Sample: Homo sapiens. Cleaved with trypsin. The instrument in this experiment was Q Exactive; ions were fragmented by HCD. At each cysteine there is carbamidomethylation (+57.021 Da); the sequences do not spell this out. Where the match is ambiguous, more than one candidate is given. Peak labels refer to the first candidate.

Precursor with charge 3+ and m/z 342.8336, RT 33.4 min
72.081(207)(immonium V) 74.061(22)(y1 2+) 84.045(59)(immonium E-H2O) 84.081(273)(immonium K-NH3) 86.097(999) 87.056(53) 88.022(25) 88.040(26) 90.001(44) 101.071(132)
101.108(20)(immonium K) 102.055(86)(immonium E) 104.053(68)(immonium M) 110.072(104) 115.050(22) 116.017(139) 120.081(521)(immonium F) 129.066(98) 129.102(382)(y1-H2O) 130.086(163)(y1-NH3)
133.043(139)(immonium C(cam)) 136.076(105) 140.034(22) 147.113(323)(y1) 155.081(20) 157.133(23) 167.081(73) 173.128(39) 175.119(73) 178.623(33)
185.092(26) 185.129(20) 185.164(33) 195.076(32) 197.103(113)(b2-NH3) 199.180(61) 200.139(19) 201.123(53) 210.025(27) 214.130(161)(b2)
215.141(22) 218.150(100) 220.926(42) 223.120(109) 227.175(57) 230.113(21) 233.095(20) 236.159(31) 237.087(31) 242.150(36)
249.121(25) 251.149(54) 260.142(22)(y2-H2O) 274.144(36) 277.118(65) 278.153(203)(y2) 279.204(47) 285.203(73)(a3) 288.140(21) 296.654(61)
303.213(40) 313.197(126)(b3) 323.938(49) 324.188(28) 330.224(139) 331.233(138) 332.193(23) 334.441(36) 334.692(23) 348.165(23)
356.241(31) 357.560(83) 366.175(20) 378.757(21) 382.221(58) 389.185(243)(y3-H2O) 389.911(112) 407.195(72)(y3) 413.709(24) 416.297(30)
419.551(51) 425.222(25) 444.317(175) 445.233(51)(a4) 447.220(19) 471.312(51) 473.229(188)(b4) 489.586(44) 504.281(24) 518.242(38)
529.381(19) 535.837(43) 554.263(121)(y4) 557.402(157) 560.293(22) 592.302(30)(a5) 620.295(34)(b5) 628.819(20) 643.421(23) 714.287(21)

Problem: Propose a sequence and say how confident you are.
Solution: GRVCFEMK
Chance of being right: 0.99
Probable co-eluting peptide: GAIILAK, 2+, precursor 343.23. Ions: b2 129.066, y2 218.150, b3 242.150, y3 331.233, y4 444.317, y5 557.402